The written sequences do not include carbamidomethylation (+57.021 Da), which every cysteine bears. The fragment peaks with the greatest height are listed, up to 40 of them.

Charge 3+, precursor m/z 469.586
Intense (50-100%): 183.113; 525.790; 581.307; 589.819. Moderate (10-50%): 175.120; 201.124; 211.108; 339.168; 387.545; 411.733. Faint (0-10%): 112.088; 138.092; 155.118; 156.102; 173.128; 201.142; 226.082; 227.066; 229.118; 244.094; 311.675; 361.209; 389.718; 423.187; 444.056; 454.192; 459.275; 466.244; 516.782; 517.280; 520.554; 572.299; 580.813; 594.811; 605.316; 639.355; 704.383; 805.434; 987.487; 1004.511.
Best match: EVQDLTVRYQR
Confidence in the match: confident
Mods: none
Chemical formula: C60H99N19O20
Theoretical neutral mass: 1405.7314 Da
Backbone bonds with an ion: 8 of 10
Protein: GrpE protein homolog 2, mitochondrial (GRPEL2, Q8TAA5)
Protein positions: 72-82
Species: Homo sapiens
Residues whose order the peaks leave open: D4-L5, Y9-Q10
Interpreted peaks: 589.82 = y9++; 525.79 = y8++; 581.31 = y9-NH3++; 411.73 = y6++; 201.12 = a2+; 211.11 = b2-H2O+; 175.12 = y1+; 339.17 = b3-H2O+; 361.21 = y5++; 580.81 = y9-H2O++; 605.32 = y4-NH3+; 805.43 = y6-NH3+; 466.24 = y3+; 244.09 = int(QD); 704.38 = y5-NH3+; 229.12 = b2+; 517.28 = y8-NH3++; 454.19 = b4-H2O+; 639.36 = y10++; 311.68 = y4++; 516.78 = y8-H2O++; 112.09 = imm(R-NH3); 459.28 = y7-H2O++

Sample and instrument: The sample derives from Homo sapiens. Peptides were produced with trypsin as the protease. The spectra were recorded with HCD fragmentation.